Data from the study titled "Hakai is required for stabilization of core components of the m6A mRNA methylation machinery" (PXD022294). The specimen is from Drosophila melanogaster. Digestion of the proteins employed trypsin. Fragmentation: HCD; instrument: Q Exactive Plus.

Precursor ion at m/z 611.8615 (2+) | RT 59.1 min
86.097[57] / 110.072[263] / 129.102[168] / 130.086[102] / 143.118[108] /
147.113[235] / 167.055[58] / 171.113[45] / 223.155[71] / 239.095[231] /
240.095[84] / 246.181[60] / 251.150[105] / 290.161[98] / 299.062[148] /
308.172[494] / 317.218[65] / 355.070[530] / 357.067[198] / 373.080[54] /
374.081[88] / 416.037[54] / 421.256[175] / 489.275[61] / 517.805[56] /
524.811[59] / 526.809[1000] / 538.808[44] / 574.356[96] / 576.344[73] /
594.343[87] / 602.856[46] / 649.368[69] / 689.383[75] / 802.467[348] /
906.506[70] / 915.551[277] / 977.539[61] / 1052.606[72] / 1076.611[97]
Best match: AVHILDKEAVK
Estimated confidence: 0.99
Mods: none
Elemental formula: C55H95N15O16
Mass error: +0.3 ppm
Intensity explained: 74%
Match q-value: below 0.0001
Observed mass: 1221.708 Da
Residues whose order the peaks leave open: K7-E8
Ions assigned:
imm L/I	86.097
imm H	110.072
y1-H2O	129.102
y1-NH3	130.086
a2	143.118
y1	147.113
b2	171.113
internal HI-CO	223.155
y2	246.181
internal HI	251.150
b3-H2O	290.161
b3	308.172
y3	317.218
b4	421.256
b9²⁺	489.275
y9-H2O²⁺	517.805
y9²⁺	526.809
b10²⁺	538.808
y5	574.356
y10²⁺	576.344
precursor-H2O²⁺	602.856
b6	649.368
y6	689.383
y7	802.467
b8	906.506
y8	915.551
b9	977.539
y9	1052.606
b10	1076.611